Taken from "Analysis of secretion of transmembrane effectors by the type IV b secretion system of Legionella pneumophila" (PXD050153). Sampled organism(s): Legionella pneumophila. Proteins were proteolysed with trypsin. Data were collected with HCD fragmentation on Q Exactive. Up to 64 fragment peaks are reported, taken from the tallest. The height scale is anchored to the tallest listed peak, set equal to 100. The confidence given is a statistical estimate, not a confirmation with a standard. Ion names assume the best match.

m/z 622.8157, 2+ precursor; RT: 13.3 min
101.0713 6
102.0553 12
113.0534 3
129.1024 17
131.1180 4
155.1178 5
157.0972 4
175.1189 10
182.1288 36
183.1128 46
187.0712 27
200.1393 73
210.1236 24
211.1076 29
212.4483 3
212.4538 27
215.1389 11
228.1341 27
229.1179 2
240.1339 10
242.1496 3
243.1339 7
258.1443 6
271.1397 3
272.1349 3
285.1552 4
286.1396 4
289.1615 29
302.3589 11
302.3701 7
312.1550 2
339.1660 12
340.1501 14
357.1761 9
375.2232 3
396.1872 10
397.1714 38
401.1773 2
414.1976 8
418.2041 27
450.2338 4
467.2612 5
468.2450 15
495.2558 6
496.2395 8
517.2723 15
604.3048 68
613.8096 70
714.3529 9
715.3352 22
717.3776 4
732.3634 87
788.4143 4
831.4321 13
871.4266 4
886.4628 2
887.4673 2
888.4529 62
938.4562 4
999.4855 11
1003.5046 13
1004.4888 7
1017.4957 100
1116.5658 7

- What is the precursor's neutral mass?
  1243.617 Da, from (m/z − 1.00728) × 2.

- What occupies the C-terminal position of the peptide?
  Arginine, symbol R.

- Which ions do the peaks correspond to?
  175.1189: y1 +R, 289.1615: y2 +N, 418.2041: y3 +E, 517.2723: y4 +V, 604.3048: y5 +S, 732.3634: y6 +Q, 831.4321: y7 +V, 888.4529: y8 +G, 1017.4957: y9 +Q[Deamidated], 1116.5658: y10 +V, 228.1341: b2 +QV, 357.1761: b3 +Q[Deamidated], 414.1976: b4 +G, 272.1349: y2-NH3, 401.1773: y3-NH3, 714.3529: y6-H2O, 715.3352: y6-NH3, 871.4266: y8-NH3, 999.4855: y9-H2O, 210.1236: b2-H2O, 211.1076: b2-NH3, 339.1660: b3-H2O, 340.1501: b3-NH3, 396.1872: b4-H2O, 397.1714: b4-NH3, 495.2558: b5-H2O, 496.2395: b5-NH3, 938.4562: b9-H2O, 101.0713: a1, 200.1393: a2, 613.8096: precursor-H2O^2, 129.1024: internal GV-CO, 157.0972: internal GV, 187.0712: internal Q[Deamidated]G, 229.1179: internal VQ[Deamidated], 285.1552: internal GVQ, 286.1396: internal VQ[Deamidated]G, 102.0553: imm(E)

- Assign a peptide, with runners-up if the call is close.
  1) QVQ[Deamidated]GVQSVENR (almost certain, 99%)

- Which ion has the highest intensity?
  The ion at m/z 1017.4957 is y9, corresponding to the last 9 residues (QGVQSVENR), charge 1+.

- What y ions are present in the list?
  y1, y2, y3, y4, y5, y6, y7, y8, y9 and y10.

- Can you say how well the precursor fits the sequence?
  Calculated m/z: 622.8151; error: +0.9 ppm.

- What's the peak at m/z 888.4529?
  For m/z 888.4529, the assignment is y8: the last 8 residues (GVQSVENR), charge 1+.